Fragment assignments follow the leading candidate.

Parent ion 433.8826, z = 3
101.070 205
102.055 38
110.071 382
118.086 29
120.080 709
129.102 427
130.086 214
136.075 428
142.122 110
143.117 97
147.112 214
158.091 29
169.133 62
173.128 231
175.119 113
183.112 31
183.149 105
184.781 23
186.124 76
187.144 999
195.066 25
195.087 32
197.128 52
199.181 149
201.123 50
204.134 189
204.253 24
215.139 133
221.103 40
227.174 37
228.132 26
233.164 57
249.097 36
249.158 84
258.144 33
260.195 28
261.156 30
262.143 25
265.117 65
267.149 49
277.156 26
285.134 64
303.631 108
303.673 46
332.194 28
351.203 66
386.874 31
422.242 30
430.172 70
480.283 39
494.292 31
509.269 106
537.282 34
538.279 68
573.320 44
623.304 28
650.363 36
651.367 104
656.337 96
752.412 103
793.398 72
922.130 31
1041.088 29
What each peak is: 147.112 (y1+ +K), 204.134 (y2+ +G), 351.203 (y3+ +F), 422.242 (y4+ +A), 509.269 (y5+ +S), 656.337 (y6+ +F), 793.398 (y7+ +H), 215.139 (b2+ +TL), 129.102 (y1-H2O+), 130.086 (y1-NH3+), 186.124 (y2-H2O+), 197.128 (b2-H2O+), 187.144 (a2+), 249.158 (internal-LY-CO), 277.156 (internal-LY), 285.134 (internal-HF), 430.172 (internal-YEH), 102.055 (immonium E), 110.071 (immonium H), 120.080 (immonium F), 136.075 (immonium Y)
Top hit: TLYEHFSAFGK
Estimated confidence: 0.99
Competing matches: none found
Elemental formula: C62H86N14O17 | Precursor error: -2.7 ppm | Intensity explained: 64% | Bonds covered: 8 of 10 | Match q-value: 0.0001 | Protein: Polyadenylate-binding protein 4-like (PABPC4L, P0CB38) | Neutral mass: 1298.626 Da | Order not shown by the fragments: T1-L2, Y3-E4

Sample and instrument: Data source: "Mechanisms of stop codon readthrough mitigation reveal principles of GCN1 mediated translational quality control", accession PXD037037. Species in the dataset: Caenorhabditis elegans and Homo sapiens. Digest: trypsin. How were the spectra acquired? On Q Exactive HF, using HCD.